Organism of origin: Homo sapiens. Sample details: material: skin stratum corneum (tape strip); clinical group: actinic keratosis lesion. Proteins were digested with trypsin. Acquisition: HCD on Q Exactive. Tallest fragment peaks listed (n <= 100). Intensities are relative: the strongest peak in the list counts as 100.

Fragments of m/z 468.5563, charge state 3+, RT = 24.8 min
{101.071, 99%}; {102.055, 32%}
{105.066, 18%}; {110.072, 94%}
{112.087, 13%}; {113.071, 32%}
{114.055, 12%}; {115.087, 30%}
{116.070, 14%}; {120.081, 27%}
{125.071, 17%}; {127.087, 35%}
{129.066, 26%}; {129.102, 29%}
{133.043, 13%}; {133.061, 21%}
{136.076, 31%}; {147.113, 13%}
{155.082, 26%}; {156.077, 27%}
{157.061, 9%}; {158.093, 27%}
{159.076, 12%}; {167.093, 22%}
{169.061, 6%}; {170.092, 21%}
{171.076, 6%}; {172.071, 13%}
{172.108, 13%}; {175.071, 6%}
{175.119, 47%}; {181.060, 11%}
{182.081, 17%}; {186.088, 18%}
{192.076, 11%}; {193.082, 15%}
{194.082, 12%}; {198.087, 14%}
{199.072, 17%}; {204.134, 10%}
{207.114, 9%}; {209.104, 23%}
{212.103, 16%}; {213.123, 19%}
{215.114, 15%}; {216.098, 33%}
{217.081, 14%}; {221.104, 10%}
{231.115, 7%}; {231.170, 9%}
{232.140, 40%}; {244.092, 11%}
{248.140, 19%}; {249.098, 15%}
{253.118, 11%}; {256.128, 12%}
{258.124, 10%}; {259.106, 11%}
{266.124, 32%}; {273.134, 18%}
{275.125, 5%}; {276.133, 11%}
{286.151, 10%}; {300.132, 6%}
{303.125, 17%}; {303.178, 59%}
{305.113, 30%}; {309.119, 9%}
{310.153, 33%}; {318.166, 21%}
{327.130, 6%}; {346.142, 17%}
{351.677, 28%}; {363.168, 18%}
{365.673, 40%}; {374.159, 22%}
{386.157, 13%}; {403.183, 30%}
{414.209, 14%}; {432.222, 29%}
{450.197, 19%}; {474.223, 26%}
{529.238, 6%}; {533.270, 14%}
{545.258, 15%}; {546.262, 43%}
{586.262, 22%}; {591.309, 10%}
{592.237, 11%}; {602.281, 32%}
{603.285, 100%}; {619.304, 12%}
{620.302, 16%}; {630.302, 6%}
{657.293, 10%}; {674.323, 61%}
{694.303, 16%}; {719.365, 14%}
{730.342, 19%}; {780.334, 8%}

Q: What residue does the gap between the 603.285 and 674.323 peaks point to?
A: The gap equals 71.038 and corresponds to alanine (A), which has a residue mass of 71.037.

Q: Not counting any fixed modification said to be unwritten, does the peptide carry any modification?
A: No modification to report.

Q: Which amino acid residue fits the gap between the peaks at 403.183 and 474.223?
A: The gap comes to 71.040. The residue that fits is alanine (A), residue mass 71.037.

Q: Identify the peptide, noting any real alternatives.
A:
1) GAHHAAGQAGNEAGR: 99%

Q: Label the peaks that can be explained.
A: 175.119: y(1); 232.140: y(2); 303.178: y(3); 432.222: y(4); 546.262: y(5); 603.285: y(6); 674.323: y(7); 129.066: b(2); 266.124: b(3); 403.183: b(4); 474.223: b(5); 545.258: b(6); 273.134: b(6)++; 602.281: b(7); 730.342: b(8); 365.673: b(8)++; 158.093: y(1)-NH3; 215.114: y(2)-NH3; 286.151: y(3)-NH3; 414.209: y(4)-H2O; 529.238: y(5)-NH3; 586.262: y(6)-NH3; 657.293: y(7)-NH3; 101.071: a(2); 172.071: GN internal; 186.088: GQ internal; 209.104: AH internal; 216.098: NE-CO internal; 244.092: NE internal; 275.125: HH internal; 102.055: immonium E; 110.072: immonium H; 112.087: immonium R-NH3

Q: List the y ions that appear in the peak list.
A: y1, y2, y3, y4, y5, y6 and y7.

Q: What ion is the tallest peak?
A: m/z 603.285 = y(6); the last 6 residues (GNEAGR), charge 1+.